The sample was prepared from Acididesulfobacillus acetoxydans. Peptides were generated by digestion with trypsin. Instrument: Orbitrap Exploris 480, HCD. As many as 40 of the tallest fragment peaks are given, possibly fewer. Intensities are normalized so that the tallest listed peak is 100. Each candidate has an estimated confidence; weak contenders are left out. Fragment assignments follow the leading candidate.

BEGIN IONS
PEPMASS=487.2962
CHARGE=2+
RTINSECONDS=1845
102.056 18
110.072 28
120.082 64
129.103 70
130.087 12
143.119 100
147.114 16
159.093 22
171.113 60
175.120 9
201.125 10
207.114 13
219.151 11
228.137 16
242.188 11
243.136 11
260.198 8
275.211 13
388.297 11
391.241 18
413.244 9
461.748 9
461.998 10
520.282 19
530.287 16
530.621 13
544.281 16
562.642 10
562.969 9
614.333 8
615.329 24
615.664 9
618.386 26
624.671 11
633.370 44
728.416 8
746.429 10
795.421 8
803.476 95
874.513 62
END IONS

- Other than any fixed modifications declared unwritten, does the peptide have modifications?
  None.

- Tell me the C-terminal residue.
  K = lysine.

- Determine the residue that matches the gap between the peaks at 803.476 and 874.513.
  The separation is 71.037, consistent with alanine (A) at residue mass 71.037.

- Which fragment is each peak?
  147.114 is y1 +K, 260.198 is y2 +I, 391.241 is y3 +M, 520.282 is y4 +E, 633.370 is y5 +L, 803.476 is y7 +GI, 874.513 is y8 +A, 171.113 is b2 +VA, 228.137 is b3 +G, 129.103 is y1-H2O, 130.087 is y1-NH3, 242.188 is y2-H2O, 143.119 is a2, 243.136 is internal LE, 413.244 is internal GILE, 102.056 is E immonium

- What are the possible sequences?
  VAGILEMIK (0.99)